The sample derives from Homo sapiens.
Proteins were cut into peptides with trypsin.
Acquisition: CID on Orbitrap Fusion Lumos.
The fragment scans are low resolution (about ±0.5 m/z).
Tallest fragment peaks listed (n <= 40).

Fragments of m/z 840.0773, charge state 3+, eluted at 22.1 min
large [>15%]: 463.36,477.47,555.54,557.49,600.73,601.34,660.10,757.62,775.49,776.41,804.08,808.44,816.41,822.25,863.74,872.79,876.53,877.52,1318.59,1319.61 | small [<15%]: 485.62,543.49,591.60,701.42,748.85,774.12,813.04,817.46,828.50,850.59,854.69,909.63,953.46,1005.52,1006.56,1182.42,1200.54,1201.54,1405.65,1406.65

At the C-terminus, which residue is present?
That is lysine (K).

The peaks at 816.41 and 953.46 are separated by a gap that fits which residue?
The observed gap, 137.05, agrees with the residue mass of histidine (H), 137.06.

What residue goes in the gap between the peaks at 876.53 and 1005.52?
The interval measures 128.99 and matches glutamate (E), residue mass 129.04.

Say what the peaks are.
m/z 463.36: y2 +SK[TMT6plex]
m/z 775.49: y5 +PSQ
m/z 876.53: y6 +T
m/z 1005.52: y7 +E
m/z 1318.59: y10 +PSE
m/z 660.10: y10++
m/z 1405.65: y11 +S
m/z 909.63: y14++ +DHC[Carbamidomethyl]
m/z 701.42: b5
m/z 816.41: b6 +D
m/z 953.46: b7 +H
m/z 477.47: b7++
m/z 557.49: b8++ +C[Carbamidomethyl]
m/z 1200.54: b9 +S
m/z 600.73: b9++
m/z 757.62: b12++ +PSE
m/z 822.25: b13++ +E
m/z 872.79: b14++ +T
m/z 813.04: b13-H2O++
m/z 776.41: y5 iso1
m/z 817.46: b6 iso1
m/z 877.52: y6 iso1
m/z 1006.56: y7 iso1

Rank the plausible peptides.
[TMT6plex]-LAASEDHC[Carbamidomethyl]SPSEETPSQSK[TMT6plex]
Probability: 0.99
Alternative assignments: n/a

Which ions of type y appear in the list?
y2, y5, y6, y7, y10, y11 and y14.

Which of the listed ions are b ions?
b5, b6, b7, b8, b9, b12, b13 and b14.

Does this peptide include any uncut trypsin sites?
It has none.

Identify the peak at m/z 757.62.
Ion b12++ is the peak at m/z 757.62: the first 12 residues (LAASEDHCSPSE), charge 2+.